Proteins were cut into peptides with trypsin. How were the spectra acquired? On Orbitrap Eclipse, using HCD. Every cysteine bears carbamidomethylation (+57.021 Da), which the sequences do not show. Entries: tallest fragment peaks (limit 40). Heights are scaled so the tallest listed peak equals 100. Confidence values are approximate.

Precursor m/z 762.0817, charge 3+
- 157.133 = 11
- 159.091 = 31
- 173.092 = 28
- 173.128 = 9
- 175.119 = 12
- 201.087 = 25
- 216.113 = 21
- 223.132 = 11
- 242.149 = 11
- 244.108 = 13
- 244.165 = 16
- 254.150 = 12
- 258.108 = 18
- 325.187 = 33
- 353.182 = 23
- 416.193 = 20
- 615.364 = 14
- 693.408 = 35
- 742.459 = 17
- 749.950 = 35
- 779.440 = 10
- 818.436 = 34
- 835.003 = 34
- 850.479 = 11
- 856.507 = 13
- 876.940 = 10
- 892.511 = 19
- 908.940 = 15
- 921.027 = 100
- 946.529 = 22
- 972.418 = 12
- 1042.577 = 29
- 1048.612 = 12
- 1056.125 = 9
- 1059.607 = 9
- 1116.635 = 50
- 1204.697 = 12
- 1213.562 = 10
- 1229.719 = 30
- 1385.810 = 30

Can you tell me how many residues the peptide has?
A total of 22 residues.

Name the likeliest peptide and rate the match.
* AEGWGDGLLGVIGLKSEVITNR, 99%

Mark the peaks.
mz,ion
159.091,imm W
173.092,a2
175.119,y1
201.087,b2
216.113,GW-28 internal
244.108,GW internal
258.108,b3
615.364,y11^2+
693.408,y13^2+
749.950,y14^2+
818.436,y7
835.003,y16^2+
892.511,y17^2+
921.027,y18^2+
946.529,y8
1042.577,y20^2+
1059.607,y9
1116.635,y10
1229.719,y11
1385.810,y13

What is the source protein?
Ectopic P granules protein 5 homolog (Epg5, Q9VE34), residues 2331 to 2352.